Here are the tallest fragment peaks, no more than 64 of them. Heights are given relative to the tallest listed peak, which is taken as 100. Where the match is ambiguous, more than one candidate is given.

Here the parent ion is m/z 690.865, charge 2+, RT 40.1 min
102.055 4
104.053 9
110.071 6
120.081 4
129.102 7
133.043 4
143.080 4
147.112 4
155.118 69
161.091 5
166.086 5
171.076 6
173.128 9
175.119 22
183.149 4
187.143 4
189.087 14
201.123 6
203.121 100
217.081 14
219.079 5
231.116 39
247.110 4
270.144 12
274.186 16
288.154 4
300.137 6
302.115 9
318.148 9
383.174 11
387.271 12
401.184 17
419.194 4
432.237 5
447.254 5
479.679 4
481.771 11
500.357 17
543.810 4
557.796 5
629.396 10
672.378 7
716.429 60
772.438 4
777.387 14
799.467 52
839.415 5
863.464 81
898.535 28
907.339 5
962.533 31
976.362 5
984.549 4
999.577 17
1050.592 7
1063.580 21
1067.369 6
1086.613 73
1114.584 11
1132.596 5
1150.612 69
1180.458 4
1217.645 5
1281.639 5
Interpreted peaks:
102.055	imm. E
104.053	imm. M
161.091	ST-CO internal
171.076	ST-H2O internal
173.128	TV-CO internal
175.119	y1
189.087	ST internal
201.123	TV internal
203.121	a2
217.081	SE internal
219.079	MS internal
231.116	b2
247.110	VM(ox) internal
270.144	STV-H2O internal
274.186	y2
288.154	STV internal
300.137	b3-H2O
318.148	b3
387.271	y3
401.184	b4-H2O
419.194	b4
432.237	y7++
481.771	y8++
500.357	y4
629.396	y5
716.429	y6
799.467	y7-CH4SO
863.464	y7
898.535	y8-CH4SO
962.533	y8
999.577	y9-CH4SO
1063.580	y9
1086.613	y10-CH4SO
1132.596	y10-H2O
1150.612	y10
Matches:
1. VMSTVM(ox)SELIVR (99%)
Modified residues: oxidation on M6
Formula: C58H105N15O19S2
Backbone bonds with an ion: 10 of 11
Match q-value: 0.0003
Measured neutral mass: 1379.715 Da
Stretches of unproven order: V1-M2

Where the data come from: The sample was digested using trypsin. Acquisition details: instrument Orbitrap Fusion, fragmentation HCD.